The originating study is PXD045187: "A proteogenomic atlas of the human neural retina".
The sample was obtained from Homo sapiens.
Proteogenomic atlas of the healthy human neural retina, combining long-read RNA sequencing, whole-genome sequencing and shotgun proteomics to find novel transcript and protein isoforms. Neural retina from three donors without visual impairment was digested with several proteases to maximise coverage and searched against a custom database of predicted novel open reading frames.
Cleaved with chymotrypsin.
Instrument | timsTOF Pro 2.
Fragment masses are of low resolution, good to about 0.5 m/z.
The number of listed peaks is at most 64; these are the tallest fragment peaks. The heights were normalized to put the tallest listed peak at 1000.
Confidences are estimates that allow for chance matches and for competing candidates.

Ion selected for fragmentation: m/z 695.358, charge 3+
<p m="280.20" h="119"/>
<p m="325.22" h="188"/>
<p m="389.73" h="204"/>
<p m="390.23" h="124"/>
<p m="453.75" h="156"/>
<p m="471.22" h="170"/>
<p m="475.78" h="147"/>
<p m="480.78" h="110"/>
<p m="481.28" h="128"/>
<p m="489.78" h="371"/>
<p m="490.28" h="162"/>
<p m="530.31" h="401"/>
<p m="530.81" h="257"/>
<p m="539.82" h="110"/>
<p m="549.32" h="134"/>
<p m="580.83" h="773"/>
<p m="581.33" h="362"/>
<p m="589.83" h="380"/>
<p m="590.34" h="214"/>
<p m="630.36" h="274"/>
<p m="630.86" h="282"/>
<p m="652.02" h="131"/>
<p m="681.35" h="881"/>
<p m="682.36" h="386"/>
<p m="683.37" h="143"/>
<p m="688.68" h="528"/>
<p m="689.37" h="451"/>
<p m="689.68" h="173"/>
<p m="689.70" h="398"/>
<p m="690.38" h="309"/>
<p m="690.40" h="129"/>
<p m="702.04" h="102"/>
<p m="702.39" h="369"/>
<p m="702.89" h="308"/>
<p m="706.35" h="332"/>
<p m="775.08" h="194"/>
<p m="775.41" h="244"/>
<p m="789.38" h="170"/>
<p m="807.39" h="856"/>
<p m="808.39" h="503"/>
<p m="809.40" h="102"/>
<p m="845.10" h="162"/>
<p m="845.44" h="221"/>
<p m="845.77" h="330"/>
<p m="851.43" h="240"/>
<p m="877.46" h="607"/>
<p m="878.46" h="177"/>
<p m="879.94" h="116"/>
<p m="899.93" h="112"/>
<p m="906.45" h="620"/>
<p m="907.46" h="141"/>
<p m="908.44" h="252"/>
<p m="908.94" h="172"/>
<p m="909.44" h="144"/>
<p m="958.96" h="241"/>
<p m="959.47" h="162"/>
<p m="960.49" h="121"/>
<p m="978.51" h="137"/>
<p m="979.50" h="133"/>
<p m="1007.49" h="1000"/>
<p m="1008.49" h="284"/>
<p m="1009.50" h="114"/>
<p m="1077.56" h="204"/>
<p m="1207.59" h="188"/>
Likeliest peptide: FHGEPIPVTVTVTNNTEKT (prob. 0.99)
Modified residues: none
Molecular formula: C92H146N24O31
Share of listed intensity explained: 56%
Bonds covered: 9 of 18
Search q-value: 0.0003
Source protein: S-arrestin (SAG, P10523)
Specificity: one end was not made by the enzyme
Order not shown by the fragments: F1-E4, P5-I6, N14-T19
Peak labels: b7^2 at 389.73 | y8^2 at 453.75 | b4 at 471.22 | b9-H2O^2 at 480.78 | b9^2 at 489.78 | b10-H2O^2 at 530.31 | b11-H2O^2 at 580.83 | b11^2 at 589.83 | b12-H2O^2 at 630.36 | b6 at 681.35 | b6 13C at 682.36 | y13^2 at 702.39 | y6 at 706.35 | y7-H2O at 789.38 | y7 at 807.39 | y7 13C at 808.39 | b16-H2O^2 at 845.44 | b8 at 877.46 | b8 13C at 878.46 | y8 at 906.45 | y8 13C at 907.46 | b9 at 978.51 | y9 at 1007.49 | y9 13C at 1008.49 | b10 at 1077.56 | y11 at 1207.59